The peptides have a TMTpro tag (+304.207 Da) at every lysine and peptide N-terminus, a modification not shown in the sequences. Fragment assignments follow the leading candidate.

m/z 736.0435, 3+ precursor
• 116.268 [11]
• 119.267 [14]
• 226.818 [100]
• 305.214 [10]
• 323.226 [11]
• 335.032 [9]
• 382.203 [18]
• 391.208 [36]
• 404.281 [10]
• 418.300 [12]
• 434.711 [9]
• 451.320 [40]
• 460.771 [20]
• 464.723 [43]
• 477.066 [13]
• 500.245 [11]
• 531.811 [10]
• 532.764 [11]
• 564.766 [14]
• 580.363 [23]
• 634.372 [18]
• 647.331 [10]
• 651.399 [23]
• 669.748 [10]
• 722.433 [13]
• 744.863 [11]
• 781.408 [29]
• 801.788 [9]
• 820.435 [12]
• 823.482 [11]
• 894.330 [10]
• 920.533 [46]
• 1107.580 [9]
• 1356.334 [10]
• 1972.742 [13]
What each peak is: 451.320: y1 +K, 580.363: y2 +E, 651.399: y3 +A, 722.433: y4 +A, 823.482: y5 +T, 920.533: y6 +P, 460.771: y6^2, 418.300: b1 +I, 634.372: b3 +TD, 781.408: b4 +M(ox), 305.214: intact tag
Call: ITDM(ox)M(ox)AESAPTAAEK
Confidence in the match: near certain, 99%
Mods: oxidation on M4 and oxidation on M5; Molecular formula: C80[13C]14H158N18[15N]4O33S2; Calculated mass: 2205.1154 Da; Precursor mass error: -3.1 ppm; Intensity explained: 37%; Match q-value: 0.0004; Source protein: Flagellar motor switch protein FliG C-terminal domain-containing protein (B9G79_14110, A0A1Z3NB04); Neutral mass: 2205.109 Da; Residues whose order the peaks leave open: T2-D3, M5-A9

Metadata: Sample origin: Bdellovibrio bacteriovorus HD100. Proteolysis was carried out with trypsin. Mass spectrometer: Orbitrap Fusion Lumos.